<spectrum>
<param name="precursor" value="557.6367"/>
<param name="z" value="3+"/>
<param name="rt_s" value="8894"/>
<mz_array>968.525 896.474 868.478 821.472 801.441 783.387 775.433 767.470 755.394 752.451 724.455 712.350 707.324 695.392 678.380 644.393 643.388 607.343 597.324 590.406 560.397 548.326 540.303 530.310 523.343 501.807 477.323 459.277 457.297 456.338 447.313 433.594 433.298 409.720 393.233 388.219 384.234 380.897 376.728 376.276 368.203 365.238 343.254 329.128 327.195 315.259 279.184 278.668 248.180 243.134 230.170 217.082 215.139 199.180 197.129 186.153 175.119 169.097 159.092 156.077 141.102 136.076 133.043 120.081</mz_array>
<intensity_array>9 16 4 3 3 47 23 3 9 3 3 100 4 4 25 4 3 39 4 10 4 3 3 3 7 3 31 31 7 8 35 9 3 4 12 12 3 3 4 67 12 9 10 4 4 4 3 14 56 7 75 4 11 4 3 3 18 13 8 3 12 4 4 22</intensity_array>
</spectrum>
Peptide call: (tmt)-YFGDALPAC(cam)AK(tmt)
Confidence in the match: very strong
Elemental formula: C71[13C]8H121N15[15N]2O20S; Theoretical neutral mass: 1669.8904 Da; Share of listed intensity explained: 62%; Bonds covered: 10 of 10; Source protein: ATP-dependent DNA helicase Q5 (RECQL5, O94762); Residues: 419-429; Neutral mass: 1669.888 Da
Identified fragments: 376.276 is y1 +K(tmt), 447.313 is y2 +A, 607.343 is y3 +C(cam), 678.380 is y4 +A, 775.433 is y5 +P, 388.219 is y5²⁺, 393.233 is b1 +(tmt)-Y, 540.303 is b2 +F, 597.324 is b3 +G, 712.350 is b4 +D, 783.387 is b5 +A, 896.474 is b6 +L, 365.238 is a1, 755.394 is a5, 868.478 is a6, 141.102 is internal PA-CO, 169.097 is internal PA, 329.128 is internal PAC(cam), 120.081 is immonium F, 133.043 is immonium C(cam), 136.076 is immonium Y, 230.170 is tag ion

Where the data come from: Sample species: Homo sapiens. Sample details: material: lung tissue; clinical group: never-smoker lung adenocarcinoma without EGFR or ALK alteration; extract: tryptic peptides, high-pH reversed-phase fraction, global proteome; fraction: 9. Proteins were digested with trypsin. For these measurements the instrument was Q Exactive and fragmentation was done by HCD.